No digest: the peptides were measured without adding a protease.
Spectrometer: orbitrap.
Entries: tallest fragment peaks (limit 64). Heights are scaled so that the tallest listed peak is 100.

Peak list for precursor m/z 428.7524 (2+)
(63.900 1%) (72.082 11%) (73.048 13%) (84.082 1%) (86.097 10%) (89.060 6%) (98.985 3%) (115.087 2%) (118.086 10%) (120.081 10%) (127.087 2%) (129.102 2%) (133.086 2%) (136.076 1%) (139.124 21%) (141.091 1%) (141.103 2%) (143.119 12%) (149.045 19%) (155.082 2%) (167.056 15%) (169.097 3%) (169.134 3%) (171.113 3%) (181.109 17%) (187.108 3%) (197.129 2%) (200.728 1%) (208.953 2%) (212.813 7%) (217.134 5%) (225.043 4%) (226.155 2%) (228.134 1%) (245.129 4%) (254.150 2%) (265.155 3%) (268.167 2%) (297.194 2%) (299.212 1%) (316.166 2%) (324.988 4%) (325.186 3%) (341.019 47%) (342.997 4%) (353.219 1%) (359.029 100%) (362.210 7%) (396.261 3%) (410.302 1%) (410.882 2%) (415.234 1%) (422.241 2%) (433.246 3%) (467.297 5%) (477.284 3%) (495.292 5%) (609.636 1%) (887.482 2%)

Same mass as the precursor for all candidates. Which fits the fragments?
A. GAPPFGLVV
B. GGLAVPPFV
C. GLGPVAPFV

Choice C, GLGPVAPFV.

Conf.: secure, 99%
Fragment assignments: {"y1": 118.086, "y2": 265.155, "y3": 362.210, "y4": 433.246, "b2": 171.113, "b3": 228.134, "b4": 325.186, "b6": 495.292, "y4-H2O": 415.234, "b6-H2O": 477.284, "a2": 143.119, "a4": 297.194, "a6": 467.297, "int. GPV": 254.150, "int. LGP": 268.167, "int. APF": 316.166, "imm. V": 72.082, "imm. L/I": 86.097, "imm. F": 120.081}